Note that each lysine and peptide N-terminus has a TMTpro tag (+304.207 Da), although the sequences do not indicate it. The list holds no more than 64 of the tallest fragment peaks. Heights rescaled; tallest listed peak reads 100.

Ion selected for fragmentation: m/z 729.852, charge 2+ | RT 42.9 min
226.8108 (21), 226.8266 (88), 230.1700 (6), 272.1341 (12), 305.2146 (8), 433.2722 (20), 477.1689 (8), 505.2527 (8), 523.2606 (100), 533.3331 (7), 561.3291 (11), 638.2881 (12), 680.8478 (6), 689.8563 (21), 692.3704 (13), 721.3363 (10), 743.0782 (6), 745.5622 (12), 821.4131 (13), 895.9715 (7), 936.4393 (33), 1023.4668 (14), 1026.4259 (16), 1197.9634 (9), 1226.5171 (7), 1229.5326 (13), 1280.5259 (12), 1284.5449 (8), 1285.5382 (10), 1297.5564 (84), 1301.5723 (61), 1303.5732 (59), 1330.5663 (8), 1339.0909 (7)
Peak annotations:
| m/z | ion |
|---|---|
| 523.26 | y4 |
| 638.29 | y5 +D |
| 1026.43 | y8 +QME |
| 433.27 | b1 +Q |
| 561.33 | b2 +Q |
| 692.37 | b3 +M |
| 821.41 | b4 +E |
| 936.44 | b5 +D |
| 1023.47 | b6 +S |
| 272.13 | y2-NH3 |
| 505.25 | y4-H2O |
| 533.33 | a2 |
| 721.34 | prec-NH3(2+) |
| 305.21 | cleaved tag |
Candidates, best first: {"QQMEDSFNR": 0.99}
PTMs: only the fixed ones
Theoretical neutral mass: 1457.6894 Da
Matched intensity: 38%
Protein match: Glycosyltransferase 2-like domain-containing protein (Bd1122, Q6MNV8)
Position in protein: 142-150
Measured neutral mass: 1457.689 Da

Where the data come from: Species sampled: Bdellovibrio bacteriovorus HD100. The peptides result from digestion with trypsin. Acquired on Orbitrap Fusion Lumos.